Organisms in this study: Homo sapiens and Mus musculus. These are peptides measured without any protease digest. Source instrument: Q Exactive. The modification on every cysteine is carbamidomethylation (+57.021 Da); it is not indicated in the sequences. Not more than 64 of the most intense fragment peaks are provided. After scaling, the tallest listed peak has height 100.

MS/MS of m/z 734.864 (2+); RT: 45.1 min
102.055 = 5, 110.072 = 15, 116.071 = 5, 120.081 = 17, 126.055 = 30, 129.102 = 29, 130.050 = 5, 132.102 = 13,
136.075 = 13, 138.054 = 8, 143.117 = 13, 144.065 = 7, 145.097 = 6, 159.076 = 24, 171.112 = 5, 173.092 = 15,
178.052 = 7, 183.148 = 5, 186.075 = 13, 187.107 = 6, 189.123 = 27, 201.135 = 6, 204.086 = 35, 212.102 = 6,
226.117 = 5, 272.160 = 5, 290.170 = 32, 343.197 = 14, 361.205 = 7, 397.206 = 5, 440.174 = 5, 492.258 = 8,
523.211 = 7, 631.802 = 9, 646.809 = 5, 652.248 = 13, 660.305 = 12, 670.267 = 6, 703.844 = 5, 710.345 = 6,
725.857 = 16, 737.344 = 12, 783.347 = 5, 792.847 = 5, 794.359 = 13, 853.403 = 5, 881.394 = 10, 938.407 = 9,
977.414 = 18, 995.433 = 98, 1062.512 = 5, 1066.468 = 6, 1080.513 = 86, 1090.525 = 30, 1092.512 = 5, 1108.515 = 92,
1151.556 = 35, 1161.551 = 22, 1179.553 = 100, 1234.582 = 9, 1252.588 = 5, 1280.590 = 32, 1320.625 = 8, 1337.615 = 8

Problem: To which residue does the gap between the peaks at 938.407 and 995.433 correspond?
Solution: Difference 57.026, in line with glycine (G) (residue mass 57.021).

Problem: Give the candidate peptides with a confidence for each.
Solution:
1. TSFRGGMGSGGLATGI (prob. 0.99)

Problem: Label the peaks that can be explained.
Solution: 132.102 y1; 189.123 y2; 290.170 y3; 361.205 y4; 492.258 b4; 737.344 b7; 794.359 b8; 881.394 b9; 938.407 b10; 995.433 b11; 1108.515 b12; 1179.553 b13; 1280.590 b14; 1337.615 b15; 171.112 y2-H2O; 272.160 y3-H2O; 343.197 y4-H2O; 977.414 b11-H2O; 1161.551 b13-H2O; 631.802 b14-H2O++; 660.305 b15-H2O++; 1151.556 a13; 725.857 p-H2O++; 145.097 internal AT-CO; 159.076 internal TG; 173.092 internal AT; 120.081 immonium F